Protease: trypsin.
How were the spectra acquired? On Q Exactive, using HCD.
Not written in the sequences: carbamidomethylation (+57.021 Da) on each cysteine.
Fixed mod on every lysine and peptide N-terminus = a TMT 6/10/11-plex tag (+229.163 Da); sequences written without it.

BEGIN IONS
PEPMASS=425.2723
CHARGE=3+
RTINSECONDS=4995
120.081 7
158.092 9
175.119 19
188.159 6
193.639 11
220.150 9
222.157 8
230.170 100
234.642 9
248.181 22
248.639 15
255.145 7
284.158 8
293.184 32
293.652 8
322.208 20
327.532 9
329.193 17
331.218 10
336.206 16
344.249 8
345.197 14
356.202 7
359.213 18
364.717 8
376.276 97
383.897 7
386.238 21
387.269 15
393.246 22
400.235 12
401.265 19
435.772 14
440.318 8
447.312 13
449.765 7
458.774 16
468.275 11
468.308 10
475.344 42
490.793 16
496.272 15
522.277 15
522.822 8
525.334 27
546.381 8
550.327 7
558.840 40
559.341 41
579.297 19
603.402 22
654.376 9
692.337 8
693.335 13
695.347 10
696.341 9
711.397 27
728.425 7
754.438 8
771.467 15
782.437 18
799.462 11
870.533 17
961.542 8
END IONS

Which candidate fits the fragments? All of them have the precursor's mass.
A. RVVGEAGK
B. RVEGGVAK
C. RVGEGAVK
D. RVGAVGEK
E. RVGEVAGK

Result: C, RVGEGAVK.

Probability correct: 0.98
Annotated peaks: b1++ 193.639, intact tag 230.170, b4++ 336.206, b5-NH3++ 356.202, b5++ 364.717, y1+ 376.276, b6++ 400.235, b7++ 449.765, b2-NH3+ 468.308, y2+ 475.344, b3-NH3+ 525.334, y3+ 546.381, y4+ 603.402, b4-NH3+ 654.376, b5-NH3+ 711.397, b5+ 728.425, a6+ 771.467, b6-NH3+ 782.437, b6+ 799.462